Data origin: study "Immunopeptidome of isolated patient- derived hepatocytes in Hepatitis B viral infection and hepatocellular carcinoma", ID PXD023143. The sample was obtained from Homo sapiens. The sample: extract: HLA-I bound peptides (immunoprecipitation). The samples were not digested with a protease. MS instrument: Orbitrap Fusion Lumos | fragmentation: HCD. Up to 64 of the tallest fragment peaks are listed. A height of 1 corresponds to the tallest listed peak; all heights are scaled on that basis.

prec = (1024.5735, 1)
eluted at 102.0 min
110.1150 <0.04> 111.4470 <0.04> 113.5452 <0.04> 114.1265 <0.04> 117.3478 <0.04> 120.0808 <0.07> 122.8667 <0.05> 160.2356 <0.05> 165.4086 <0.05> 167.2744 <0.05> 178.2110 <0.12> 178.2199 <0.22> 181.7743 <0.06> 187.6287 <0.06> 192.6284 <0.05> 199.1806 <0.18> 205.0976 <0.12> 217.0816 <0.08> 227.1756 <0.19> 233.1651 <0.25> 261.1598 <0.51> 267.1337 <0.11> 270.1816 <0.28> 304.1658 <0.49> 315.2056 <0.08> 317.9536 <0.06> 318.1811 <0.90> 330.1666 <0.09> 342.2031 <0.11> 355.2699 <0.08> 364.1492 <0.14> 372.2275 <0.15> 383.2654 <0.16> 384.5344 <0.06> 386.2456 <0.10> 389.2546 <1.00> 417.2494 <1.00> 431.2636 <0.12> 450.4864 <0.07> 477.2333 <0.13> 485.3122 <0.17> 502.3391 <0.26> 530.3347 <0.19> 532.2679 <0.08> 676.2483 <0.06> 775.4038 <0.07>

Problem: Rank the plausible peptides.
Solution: {"IFGVIIDTF": 0.98}

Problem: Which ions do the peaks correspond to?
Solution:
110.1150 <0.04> [?] 111.4470 <0.04> [?] 113.5452 <0.04> [?] 114.1265 <0.04> [?] 117.3478 <0.04> [?] 120.0808 <0.07> [Imm-F] 122.8667 <0.05> [?] 160.2356 <0.05> [?] 165.4086 <0.05> [?] 167.2744 <0.05> [?] 178.2110 <0.12> [?] 178.2199 <0.22> [?] 181.7743 <0.06> [?] 187.6287 <0.06> [?] 192.6284 <0.05> [?] 199.1806 <0.18> [?] 205.0976 <0.12> [?] 217.0816 <0.08> [?] 227.1756 <0.19> [?] 233.1651 <0.25> [a2] 261.1598 <0.51> [b2] 267.1337 <0.11> [y2] 270.1816 <0.28> [internal-GVI] 304.1658 <0.49> [internal-FGV] 315.2056 <0.08> [?] 317.9536 <0.06> [?] 318.1811 <0.90> [b3] 330.1666 <0.09> [internal-IDT] 342.2031 <0.11> [internal-IID] 355.2699 <0.08> [?] 364.1492 <0.14> [y3-H2O] 372.2275 <0.15> [?] 383.2654 <0.16> [internal-GVII] 384.5344 <0.06> [?] 386.2456 <0.10> [?] 389.2546 <1.00> [a4] 417.2494 <1.00> [b4] 431.2636 <0.12> [?] 450.4864 <0.07> [?] 477.2333 <0.13> [y4-H2O] 485.3122 <0.17> [?] 502.3391 <0.26> [a5] 530.3347 <0.19> [b5] 532.2679 <0.08> [?] 676.2483 <0.06> [?] 775.4038 <0.07> [?]

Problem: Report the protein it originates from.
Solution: Inositol 1,4,5-trisphosphate-gated calcium channel ITPR1 (ITPR1, Q14643), residues 2593 to 2601; the same sequence is also encoded elsewhere (other genes: 2).

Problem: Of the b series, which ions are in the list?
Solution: b2, b3, b4 and b5.

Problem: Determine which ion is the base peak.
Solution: The ion observed at m/z 417.2494 is b4. It represents the first 4 residues (IFGV), charge 1+.

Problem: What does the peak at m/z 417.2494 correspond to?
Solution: For m/z 417.2494, the assignment is b4: the first 4 residues (IFGV), charge 1+.